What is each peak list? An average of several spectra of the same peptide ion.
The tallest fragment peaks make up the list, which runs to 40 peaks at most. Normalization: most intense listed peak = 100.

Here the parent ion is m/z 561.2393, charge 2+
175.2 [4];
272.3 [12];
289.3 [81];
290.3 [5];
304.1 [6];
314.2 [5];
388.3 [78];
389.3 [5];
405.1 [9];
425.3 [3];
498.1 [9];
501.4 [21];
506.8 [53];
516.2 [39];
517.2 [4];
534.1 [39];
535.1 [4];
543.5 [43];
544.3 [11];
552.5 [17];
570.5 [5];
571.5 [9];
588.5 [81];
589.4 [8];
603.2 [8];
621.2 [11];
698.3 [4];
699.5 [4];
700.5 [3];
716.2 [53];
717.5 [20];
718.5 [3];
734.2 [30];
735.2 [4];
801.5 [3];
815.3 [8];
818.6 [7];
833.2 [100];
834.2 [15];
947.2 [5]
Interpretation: C(pyrocam)C(cam)TESLVNR (firm, 99%)
Monoisotopic mass: 1120.4641 Da; Backbone bonds with an ion: 7 of 8; Source protein: Albumin (ALB, P02769); Location: 499-507; Species: Bos taurus; Residues the ladder does not order: C1-C2
Interpreted peaks: y(1) at 175.2 | y(2)-NH3 at 272.3 | y(2) at 289.3 | b(2) at 304.1 | y(3) at 388.3 | y(3) iso1 at 389.3 | b(3) at 405.1 | y(4) at 501.4 | b(4)-H2O at 516.2 | b(4)-H2O iso1 at 517.2 | b(4) at 534.1 | b(4) iso1 at 535.1 | prec-H2O(2+) at 552.5 | y(5)-H2O at 570.5 | y(5)-NH3 at 571.5 | y(5) at 588.5 | y(5) iso1 at 589.4 | b(5)-H2O at 603.2 | b(5) at 621.2 | b(6)-H2O at 716.2 | y(6) at 717.5 | y(6) iso1 at 718.5 | b(6) at 734.2 | b(6) iso1 at 735.2 | y(7)-NH3 at 801.5 | b(7)-H2O at 815.3 | y(7) at 818.6 | b(7) at 833.2 | b(7) iso1 at 834.2

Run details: The sample is from Bos taurus. Fragmentation mode: CID. Expect fragment mass errors of up to 0.5 m/z.